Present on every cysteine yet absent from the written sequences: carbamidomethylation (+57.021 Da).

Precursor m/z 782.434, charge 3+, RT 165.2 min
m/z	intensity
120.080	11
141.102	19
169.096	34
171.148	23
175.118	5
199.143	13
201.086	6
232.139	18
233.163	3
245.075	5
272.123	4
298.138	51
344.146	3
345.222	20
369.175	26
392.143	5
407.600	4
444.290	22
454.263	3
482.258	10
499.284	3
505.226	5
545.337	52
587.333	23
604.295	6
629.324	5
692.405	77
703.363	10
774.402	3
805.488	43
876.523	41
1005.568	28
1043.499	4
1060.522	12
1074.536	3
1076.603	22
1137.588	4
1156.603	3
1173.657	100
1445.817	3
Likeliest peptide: VVNEFLAQTGLPAEALFTVLGR (99%)
Monoisotopic mass: 2344.2791 Da
Intensity explained: 89%
Backbone bonds with an ion: 12 of 21
Source protein: Quinone-reactive Ni/Fe-hydrogenase large chain (NAMH_0575, B9L8N3)
Measured neutral mass: 2344.280 Da
Order not shown by the fragments: N3-L11
Assigned peaks: 175.12 y1+ | 232.14 y2+ | 345.22 y3+ | 444.29 y4+ | 545.34 y5+ | 692.41 y6+ | 805.49 y7+ | 876.52 y8+ | 1005.57 y9+ | 1076.60 y10+ | 1173.66 y11+ | 587.33 y11++ | 199.14 b2+ | 171.15 a2+ | 141.10 internal PA-CO | 169.10 internal PA | 201.09 internal AE | 272.12 internal AEA | 298.14 internal PAE | 369.18 internal PAEA | 482.26 internal PAEAL | 629.32 internal PAEALF | 120.08 imm(F)

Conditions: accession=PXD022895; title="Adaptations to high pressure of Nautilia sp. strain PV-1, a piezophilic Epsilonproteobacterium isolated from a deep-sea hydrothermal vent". Sample origin: Nautilia sp. PV-1. The study examines how hydrostatic pressure affects protein expression in a piezophilic, thermophilic, chemolithoautotrophic deep-sea vent bacterium. Cells were grown in a high-pressure continuous culture at high pressure (20 MPa) and low pressure, and in low-pressure batch culture, and compared by label-free spectral-counting proteomics with two biological and two technical replicates. Proteins were cut into peptides with trypsin. The mass spectrometer used for acquisition was Q Exactive HF.